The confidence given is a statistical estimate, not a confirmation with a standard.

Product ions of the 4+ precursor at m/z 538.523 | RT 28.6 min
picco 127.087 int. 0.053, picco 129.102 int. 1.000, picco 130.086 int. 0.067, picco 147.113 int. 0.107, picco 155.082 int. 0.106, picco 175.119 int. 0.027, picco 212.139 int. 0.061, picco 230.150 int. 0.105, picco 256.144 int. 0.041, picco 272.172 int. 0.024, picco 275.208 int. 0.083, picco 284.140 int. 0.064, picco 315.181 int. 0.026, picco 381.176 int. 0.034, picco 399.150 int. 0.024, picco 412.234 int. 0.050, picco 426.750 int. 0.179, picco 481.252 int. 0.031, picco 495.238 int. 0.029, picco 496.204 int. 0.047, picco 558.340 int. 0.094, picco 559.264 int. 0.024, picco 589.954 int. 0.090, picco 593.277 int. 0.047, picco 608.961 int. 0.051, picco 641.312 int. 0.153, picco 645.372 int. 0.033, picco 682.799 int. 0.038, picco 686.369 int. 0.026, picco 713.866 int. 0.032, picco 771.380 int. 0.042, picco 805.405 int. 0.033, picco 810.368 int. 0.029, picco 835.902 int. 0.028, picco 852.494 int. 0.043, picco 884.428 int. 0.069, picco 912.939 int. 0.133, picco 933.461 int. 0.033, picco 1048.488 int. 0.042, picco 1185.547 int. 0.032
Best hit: TKPGPEDKLHDQC[Carbamidomethyl]SPWKK 99%
Formula: C94H147N27O29S
Calculated monoisotopic mass: 2150.0579 Da
Cleavages seen: 14 of 17
Protein: Folate receptor beta (FOLR2, P14207)
Residues: 39-56
Neutral mass: 2150.063 Da
Peak labels:
129.102 y1-H2O
641.312 y16+++
912.939 y15++
147.113 y1
155.082 int PG
230.150 b2
558.340 y4
589.954 y14+++
275.208 y2
884.428 y14++
130.086 y1-NH3
284.140 int PW
212.139 b2-H2O
127.087 int PG-CO
608.961 y15+++
412.234 int PWK
593.277 y9++
496.204 int PGPED
771.380 y12++
1048.488 y8
256.144 int PW-CO
381.176 int PGPE
805.405 y6
933.461 y7
645.372 y5
713.866 y11++
1185.547 y9
835.902 y13++
315.181 int WK
399.150 int GPED

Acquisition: The sample comes from Homo sapiens. Sample conditions: clinical group: histologically normal; time: fetal; material: liver; extract: basic reversed-phase peptide fractionation; method: basic reversed-phase fractionation, LTQ Orbitrap Elite; fraction: 34. The protease here was trypsin. Acquired with HCD fragmentation.